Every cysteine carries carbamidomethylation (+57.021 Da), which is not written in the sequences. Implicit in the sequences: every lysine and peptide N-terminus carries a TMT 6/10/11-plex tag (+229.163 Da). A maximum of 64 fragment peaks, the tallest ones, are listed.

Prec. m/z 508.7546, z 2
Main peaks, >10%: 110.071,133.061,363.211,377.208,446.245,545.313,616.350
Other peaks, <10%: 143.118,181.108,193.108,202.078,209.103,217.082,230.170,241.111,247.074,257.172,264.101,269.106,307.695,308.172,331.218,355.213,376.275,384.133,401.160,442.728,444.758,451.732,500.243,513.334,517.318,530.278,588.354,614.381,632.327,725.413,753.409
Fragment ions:
- y1 +N, 133.061
- y2 +M, 264.101
- y3 +H, 401.160
- b1 +T, 331.218
- b2 +D, 446.245
- b3 +V, 545.313
- b4 +A, 616.350
- b5 +H, 753.409
- b5²⁺, 377.208
- b6²⁺ +M, 442.728
- y2-NH3, 247.074
- y3-NH3, 384.133
- a3, 517.318
- a4, 588.354
- a5, 725.413
- precursor-NH3²⁺, 500.243
- internal AH-CO, 181.108
- internal AH, 209.103
- internal HM-CO, 241.111
- internal HM, 269.106
- internal VAH, 308.172
- immonium H, 110.071
- cleaved tag, 230.170
ID: TDVAHMN, high
Chemical formula: C39[13C]4H70N11[15N]O14S; Theoretical neutral mass: 1015.4960 Da; Mass error: -1.3 ppm; Intensity explained: 89%; Bonds covered: 6 of 6; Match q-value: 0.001; Cleavage: one end was not made by the enzyme; Order taken from the database: none

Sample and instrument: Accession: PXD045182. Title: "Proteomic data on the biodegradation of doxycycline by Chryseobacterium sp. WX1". The analysed material came from Chryseobacterium sp. P567. Experimental condition: strain: WX1; material: cells; time: 24 h; medium: doxycycline degradation medium. Digestion protease: trypsin. Acquisition details: instrument Orbitrap Exploris 480, fragmentation HCD.